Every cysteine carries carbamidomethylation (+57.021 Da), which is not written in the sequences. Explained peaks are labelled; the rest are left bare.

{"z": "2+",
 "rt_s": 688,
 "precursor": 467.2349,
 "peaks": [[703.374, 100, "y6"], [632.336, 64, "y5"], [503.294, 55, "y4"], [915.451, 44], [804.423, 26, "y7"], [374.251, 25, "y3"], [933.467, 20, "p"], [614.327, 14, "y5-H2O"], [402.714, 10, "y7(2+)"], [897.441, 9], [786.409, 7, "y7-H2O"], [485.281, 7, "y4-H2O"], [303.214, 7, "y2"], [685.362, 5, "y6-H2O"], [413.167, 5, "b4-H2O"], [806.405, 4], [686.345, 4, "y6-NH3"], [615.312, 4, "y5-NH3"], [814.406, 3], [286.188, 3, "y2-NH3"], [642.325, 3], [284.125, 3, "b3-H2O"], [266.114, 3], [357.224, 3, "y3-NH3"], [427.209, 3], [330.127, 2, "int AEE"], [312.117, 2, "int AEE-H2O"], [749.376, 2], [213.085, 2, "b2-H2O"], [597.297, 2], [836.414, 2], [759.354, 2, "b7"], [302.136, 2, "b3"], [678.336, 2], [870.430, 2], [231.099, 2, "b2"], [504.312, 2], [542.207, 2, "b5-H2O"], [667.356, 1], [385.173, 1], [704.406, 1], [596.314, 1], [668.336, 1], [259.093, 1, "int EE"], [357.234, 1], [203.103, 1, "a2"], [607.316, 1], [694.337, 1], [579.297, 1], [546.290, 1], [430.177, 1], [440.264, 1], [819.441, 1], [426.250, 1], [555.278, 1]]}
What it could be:
  ETAEEAKR, probability 0.99
Modifications: none
Mass error: -1.2 ppm
Backbone bonds with an ion: 7 of 7
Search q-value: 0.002
Protein match: Myosin-9 (Myh9, Q8VDD5)
Location: 1381-1388
Taxon: Mus musculus
Cleavage: one end was not made by the enzyme

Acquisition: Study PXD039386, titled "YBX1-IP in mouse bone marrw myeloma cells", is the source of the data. Taxon: Mus musculus. Sample details: material: bone marrow myeloma cells; treatment: immunoprecipitation with anti-YBX1 antibody; extract: YBX1 immunoprecipitate, in-gel trypsin digest. The proteins underwent trypsin digestion. Which instrument and fragmentation? Q Exactive HF and CID.